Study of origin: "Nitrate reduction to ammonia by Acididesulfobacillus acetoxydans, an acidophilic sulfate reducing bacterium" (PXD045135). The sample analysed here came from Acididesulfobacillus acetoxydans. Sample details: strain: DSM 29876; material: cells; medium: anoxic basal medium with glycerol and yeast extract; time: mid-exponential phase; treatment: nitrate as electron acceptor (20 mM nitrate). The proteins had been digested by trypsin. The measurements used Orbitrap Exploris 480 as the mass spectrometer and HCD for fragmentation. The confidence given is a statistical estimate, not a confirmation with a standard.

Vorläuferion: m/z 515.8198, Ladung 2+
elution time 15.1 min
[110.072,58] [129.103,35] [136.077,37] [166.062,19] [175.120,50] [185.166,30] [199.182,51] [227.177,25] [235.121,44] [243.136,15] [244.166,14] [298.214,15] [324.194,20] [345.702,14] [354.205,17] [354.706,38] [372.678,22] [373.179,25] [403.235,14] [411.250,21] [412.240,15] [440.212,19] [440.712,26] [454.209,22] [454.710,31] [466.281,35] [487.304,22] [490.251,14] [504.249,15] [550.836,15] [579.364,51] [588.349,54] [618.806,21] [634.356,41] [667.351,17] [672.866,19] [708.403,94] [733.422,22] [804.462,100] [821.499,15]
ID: IIAVGTTVTR
ID confidence: fairly confident
Modifications: none
Theoretical neutral mass: 1029.6182 Da
Error: +6.6 ppm
Matched intensity: 25%
Bond coverage: 4 of 9
From protein: S-adenosylmethionine:tRNA ribosyltransferase-isomerase (queA, A0A8S0WG88)
Location: 249-258
Observed mass: 1029.625 Da
Labelled peaks: 175.120 -> y1, 199.182 -> a2, 227.177 -> b2, 298.214 -> b3, 634.356 -> y6, 733.422 -> y7, 804.462 -> y8